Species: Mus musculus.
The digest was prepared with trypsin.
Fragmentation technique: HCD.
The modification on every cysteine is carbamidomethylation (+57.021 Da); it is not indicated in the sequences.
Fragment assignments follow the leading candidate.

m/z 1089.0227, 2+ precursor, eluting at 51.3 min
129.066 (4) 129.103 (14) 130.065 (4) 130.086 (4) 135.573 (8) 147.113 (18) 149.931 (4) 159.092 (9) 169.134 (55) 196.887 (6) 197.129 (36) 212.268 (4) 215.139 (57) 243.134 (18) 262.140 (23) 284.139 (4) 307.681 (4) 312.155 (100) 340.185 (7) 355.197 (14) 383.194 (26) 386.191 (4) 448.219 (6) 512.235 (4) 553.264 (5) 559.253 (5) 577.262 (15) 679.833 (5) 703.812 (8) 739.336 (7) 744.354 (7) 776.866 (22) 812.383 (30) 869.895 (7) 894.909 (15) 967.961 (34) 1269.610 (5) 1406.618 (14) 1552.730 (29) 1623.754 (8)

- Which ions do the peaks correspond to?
    147.113 y1 +K
  262.140 y2 +D
  448.219 y3 +W
  577.262 y4 +E
  1552.730 y12
  776.866 y12^2
  1623.754 y13 +A
  812.383 y13^2
  869.895 y14^2 +D
  967.961 y16^2 +PV
  243.134 b2 +EI
  340.185 b3 +P
  129.103 y1-H2O
  130.086 y1-NH3
  559.253 y4-H2O
  215.139 a2
  169.134 internal PV-CO
  197.129 internal PV
  284.139 internal PW
  312.155 internal PVD
  383.194 internal PVDA
  159.092 immonium W

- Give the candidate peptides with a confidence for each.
  EIPVDAPWQARHAEEWDK, firm

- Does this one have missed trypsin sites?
  1, located after R11.

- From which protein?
  Amine oxidase [flavin-containing] A (Maoa, Q64133), residues 137 to 154.

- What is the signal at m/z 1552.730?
  The annotation at m/z 1552.730 is y12, which stands for the last 12 residues (PWQARHAEEWDK), charge 1+.